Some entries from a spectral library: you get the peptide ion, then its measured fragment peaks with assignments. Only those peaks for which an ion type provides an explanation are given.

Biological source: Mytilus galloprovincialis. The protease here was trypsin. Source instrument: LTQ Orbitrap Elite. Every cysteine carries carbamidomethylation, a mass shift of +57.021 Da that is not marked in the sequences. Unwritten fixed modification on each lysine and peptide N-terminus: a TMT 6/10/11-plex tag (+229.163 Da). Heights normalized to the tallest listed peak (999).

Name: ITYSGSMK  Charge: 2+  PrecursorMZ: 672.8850
136.076 108 imm. Y
230.170 999 tag ion
315.259 261 a1
343.254 167 b1
376.276 131 y1
416.308 28 a2
444.302 131 b2
507.315 62 y2
579.370 48 a3
589.351 16 b3-H2O
594.350 38 y3
607.365 71 b3
651.369 91 y4
694.395 42 b4
738.401 106 y5
751.419 51 b5
810.457 30 a6
838.451 67 b6
901.465 91 y6
1002.510 153 y7
1344.757 83 parent
How sure: 0.99